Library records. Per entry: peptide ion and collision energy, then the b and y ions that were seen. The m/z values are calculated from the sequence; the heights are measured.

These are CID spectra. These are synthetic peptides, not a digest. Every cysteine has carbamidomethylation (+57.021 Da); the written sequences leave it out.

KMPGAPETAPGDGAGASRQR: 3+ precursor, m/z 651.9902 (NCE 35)
230.1430 1 y3++
243.1307 1 b5++
260.1427 2 b2+
303.1775 1 y2+
309.1775 1 y5++
356.1783 1 b7++
357.1955 1 b3+
373.2068 1 y7++
401.7176 8 y8++
414.2169 1 b4+
442.2207 1 b9++
459.2310 1 y9++
459.2786 1 y3+
485.2541 3 b5+
490.7471 6 b10++
519.2579 1 b11++
536.2681 2 y11++
546.3107 1 y4+
576.7713 1 b12++
582.3068 1 b6+
605.2820 1 b13++
617.3478 1 y5+
622.3105 5 y13++
640.8006 2 b14++
669.3113 1 b15++
674.3693 1 y6+
686.8318 1 y14++
704.8299 1 b16++
711.3494 1 b7+
735.3582 34 y15++
745.4064 1 y7+
748.3459 1 b17++
770.8768 2 y16++
799.3875 7 y17++
802.4278 5 y8+
812.3971 1 b8+
826.3965 1 b18++
847.9139 100 y18++
883.4342 1 b9+
890.4258 1 b19++
913.4341 14 y19++
917.4548 1 y9+
974.4763 1 y10+
980.4870 1 b10+
1037.5084 1 b11+
1071.5291 1 y11+
1142.5662 1 y12+
1152.5354 1 b12+
1209.5569 1 b13+
1243.6138 1 y13+
1280.5940 1 b14+
1372.6564 1 y14+
1408.6526 1 b16+
1540.7462 1 y16+

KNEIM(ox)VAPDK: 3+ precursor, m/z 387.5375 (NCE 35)
147.1128 1 y1+
180.0999 2 y3++
215.6185 6 y4++
243.1396 2 b4++
243.1452 2 b2+
262.1397 2 y2+
265.1526 7 y5++
316.6573 99 b5++
338.6703 40 y6++
359.1925 100 y3+
366.1915 72 b6++
372.1878 4 b3+
395.2124 3 y7++
401.7100 65 b7++
430.2296 30 y4+
450.2364 1 b8++
459.7337 1 y8++
485.2718 30 b4+
507.7499 1 b9++
516.7551 1 y9++
529.2980 71 y5+
632.3073 24 b5+
676.3334 3 y6+
731.3756 16 b6+
789.4175 1 y7+
802.4128 1 b7+

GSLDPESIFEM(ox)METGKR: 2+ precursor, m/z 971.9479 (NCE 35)
303.2139 1 y2+
360.2354 1 y3+
373.1718 1 b4+
461.2831 5 y4+
470.2245 2 b5+
499.2257 1 y8++
590.3256 3 y5+
599.2672 3 b6+
629.3019 1 y10++
672.8179 4 y11++
686.2991 7 b7+
721.3661 5 y6+
737.3392 2 y12++
785.8657 100 y13++
799.3832 7 b8+
843.3791 9 y14++
868.4016 8 y7+
884.8920 2 b16++
899.9211 5 y15++
943.4371 19 y16++
946.4517 3 b9+
997.4442 7 y8+
1075.4943 3 b10+
1144.5126 20 y9+
1222.5297 2 b11+
1257.5966 5 y10+
1344.6287 7 y11+
1353.5701 1 b12+
1473.6713 1 y12+
1482.6127 2 b13+
1570.7240 7 y13+
1583.6604 1 b14+
1640.6819 1 b15+
1685.7510 1 y14+
1768.7769 2 b16+
1798.8350 1 y15+

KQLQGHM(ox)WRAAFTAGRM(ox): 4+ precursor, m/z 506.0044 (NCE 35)
166.0532 9 y1+
190.0916 1 y3++
225.6101 5 y4++
231.4661 1 b6+++
257.1608 2 b2+
276.1339 8 y5++
278.1661 2 b5++
322.1544 2 y2+
332.8396 14 y9+++
346.6956 16 b6++
349.6682 3 y6++
370.2449 4 b3+
379.1758 29 y3+
385.1867 4 y7++
394.5381 3 b9+++
420.2133 13 b7++
420.7053 13 y8++
450.2129 37 y4+
489.5642 28 y12+++
508.5713 1 y13+++
513.2529 7 b8++
524.6015 24 b13+++
548.2806 13 b14+++
551.2575 28 y14+++
551.2606 28 y5+
555.3250 8 b5+
588.9522 30 y15+++
591.3035 28 b9++
591.7955 28 y10++
619.3214 14 b16+++
626.8220 100 b10++
631.6384 69 y16+++
662.3406 18 b11++
665.3132 53 y11++
692.3839 6 b6+
698.3290 8 y6+
733.8427 3 y12++
735.8748 26 b12++
762.3533 13 y13++
769.3661 11 y7+
786.3986 11 b13++
821.9172 2 b14++
826.3826 9 y14++
839.4193 1 b7+
840.4033 3 y8+
850.4279 1 b15++

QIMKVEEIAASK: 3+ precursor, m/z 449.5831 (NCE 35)
147.1128 8 y1+
153.0946 1 y3++
188.6132 5 y4++
234.1448 10 y2+
242.1499 7 b2+
245.1552 10 y5++
251.1463 1 b4++
300.6805 4 b5++
305.1819 33 y3+
309.6765 5 y6++
365.2018 4 b6++
373.1904 4 b3+
374.1978 7 y7++
376.2191 75 y4+
423.7320 30 y8++
486.2652 9 b8++
487.7795 61 y9++
489.3031 34 y5+
501.2854 4 b4+
521.7837 4 b9++
553.2997 100 y10++
600.3538 16 b5+
600.8183 16 b11++
609.8417 34 y11++
618.3457 42 y6+
729.3964 2 b6+
747.3883 6 y7+
846.4567 2 y8+
858.4390 1 b7+
971.5230 1 b8+
974.5517 1 y9+

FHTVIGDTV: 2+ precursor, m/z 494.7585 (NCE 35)
219.1339 21 y2+
285.1346 5 b2+
328.1818 1 b6++
334.1609 2 y3+
386.1823 3 b3+
391.1823 13 y4+
436.2191 100 b8++
504.2664 18 y5+
598.3348 54 b5+
603.3348 2 y6+
655.3562 7 b6+
704.3825 4 y7+
770.3832 35 b7+
841.4414 1 y8+
871.4308 48 b8+

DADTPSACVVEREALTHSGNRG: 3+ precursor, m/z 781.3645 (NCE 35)
232.1404 1 y2+
302.0983 3 b3+
314.1515 1 y6++
346.1833 1 y3+
364.6754 1 y7++
403.1460 8 b4+
403.2048 8 y4+
421.2174 1 y8++
456.7359 1 y9++
490.2368 5 y5+
500.1987 1 b5+
521.2573 1 y10++
587.2308 2 b6+
599.3078 2 y11++
627.2958 6 y6+
651.2932 1 b12++
658.2679 2 b7+
663.8291 2 y12++
713.3633 12 y13++
715.8145 3 b13++
728.3434 5 y7+
751.3330 3 b14++
807.8751 1 b15++
818.2985 1 b8+
841.4275 3 y8+
842.9128 4 y15++
858.3989 1 b16++
878.4314 5 y16++
912.4646 3 y9+
921.9474 9 y17++
926.9283 3 b17++
970.4443 100 b18++
970.4738 100 y18++
1016.4354 1 b10+
1020.9976 14 y19++
1041.5072 1 y10+
1055.9766 1 b20++
1078.5111 16 y20++
1145.4779 1 b11+
1197.6083 1 y11+
1301.5791 1 b12+
1326.6509 1 y12+
1430.6216 1 b13+
1501.6587 1 b14+
1614.7428 1 b15+
1715.7905 1 b16+

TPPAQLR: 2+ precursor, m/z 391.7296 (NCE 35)
175.1190 12 y1+
199.1077 25 b2+
244.1530 2 y4++
288.2030 3 y2+
292.6794 56 y5++
296.1605 2 b3+
341.2057 32 y6++
367.1976 3 b4+
416.2616 4 y3+
487.2987 10 y4+
495.2562 2 b5+
584.3515 100 y5+
608.3402 4 b6+
681.4042 1 y6+

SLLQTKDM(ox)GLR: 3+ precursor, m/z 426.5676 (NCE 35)
173.1159 25 y3++
175.1190 1 y1+
201.1234 22 b2+
246.6336 1 y4++
288.2030 1 y2+
304.1471 1 y5++
314.2074 8 b3+
336.2080 1 b6++
345.2245 2 y3+
368.1945 4 y6++
393.7214 1 b7++
418.7184 16 y7++
442.2660 2 b4+
467.2391 1 b8++
482.7477 35 y8++
492.2599 2 y4+
495.7499 1 b9++
539.2897 100 y9++
543.3137 1 b5+
552.2919 1 b10++
595.8317 1 y10++
607.2868 2 y5+
671.4086 1 b6+
735.3818 1 y6+
786.4356 1 b7+
836.4294 1 y7+